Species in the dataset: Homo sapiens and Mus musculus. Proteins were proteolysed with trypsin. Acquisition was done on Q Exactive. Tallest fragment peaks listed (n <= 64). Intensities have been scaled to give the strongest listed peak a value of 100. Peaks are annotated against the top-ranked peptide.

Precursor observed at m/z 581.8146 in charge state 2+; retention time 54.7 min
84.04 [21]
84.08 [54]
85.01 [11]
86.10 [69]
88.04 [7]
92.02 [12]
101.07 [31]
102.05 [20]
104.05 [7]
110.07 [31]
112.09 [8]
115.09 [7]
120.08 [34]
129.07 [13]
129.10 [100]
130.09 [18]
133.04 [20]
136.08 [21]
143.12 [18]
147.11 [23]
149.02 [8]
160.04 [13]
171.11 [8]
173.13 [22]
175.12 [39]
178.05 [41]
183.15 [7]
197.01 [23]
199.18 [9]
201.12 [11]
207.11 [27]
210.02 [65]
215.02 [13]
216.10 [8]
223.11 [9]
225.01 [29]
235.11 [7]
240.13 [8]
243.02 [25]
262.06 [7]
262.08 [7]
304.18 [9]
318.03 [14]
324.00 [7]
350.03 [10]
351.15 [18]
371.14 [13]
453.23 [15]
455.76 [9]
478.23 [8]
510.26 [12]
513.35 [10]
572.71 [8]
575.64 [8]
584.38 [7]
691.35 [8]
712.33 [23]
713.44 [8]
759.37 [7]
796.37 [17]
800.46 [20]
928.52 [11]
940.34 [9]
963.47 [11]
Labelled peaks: 175.12 is y1 +R | 513.35 is y4 +PLK | 584.38 is y5 +A | 713.44 is y6 +E | 800.46 is y7 +S | 928.52 is y8 +Q | 235.11 is b2 +SF | 455.76 is y8-18^2 | 207.11 is a2 | 84.04 is imm E-18 | 84.08 is imm K-17 | 86.10 is imm L/I | 101.07 is imm Q | 102.05 is imm E | 112.09 is imm R-17 | 120.08 is imm F
Call: SFQSEAPLKR [0.99]
Modifications: none
Elemental formula: C51H83N15O16
Calculated monoisotopic mass: 1161.6142 Da
Error: +0.4 ppm
Intensity explained: 32%
Bonds covered: 6 of 9
Stretches of unproven order: S1-F2, P7-K9